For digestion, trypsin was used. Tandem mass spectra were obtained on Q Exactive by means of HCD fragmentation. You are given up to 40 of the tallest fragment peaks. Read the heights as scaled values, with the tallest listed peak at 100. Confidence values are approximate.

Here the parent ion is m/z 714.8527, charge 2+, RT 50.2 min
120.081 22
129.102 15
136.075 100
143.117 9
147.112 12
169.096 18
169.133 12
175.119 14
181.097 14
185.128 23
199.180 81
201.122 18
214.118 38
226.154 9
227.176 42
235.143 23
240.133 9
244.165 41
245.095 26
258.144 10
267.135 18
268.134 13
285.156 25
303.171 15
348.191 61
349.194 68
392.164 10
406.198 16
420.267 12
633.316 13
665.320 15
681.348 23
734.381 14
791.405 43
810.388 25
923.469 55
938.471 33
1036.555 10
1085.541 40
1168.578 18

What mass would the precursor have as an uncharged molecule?
The value is 1427.691 Da, the product of (m/z − 1.00728) and 2.

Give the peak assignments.
immonium F 120.081 | immonium Y 136.075 | a2 169.133 | y1 175.119 | int(PM[+15.9949]F) 392.164 | y11-CH4SO²⁺ 633.316 | y11²⁺ 665.320 | y6 734.381 | y7 791.405 | y8 938.471 | y9 1085.541 | y10-CH4SO 1168.578

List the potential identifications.
* VPM[+15.9949]FFGPYEGLR (confident, 99%)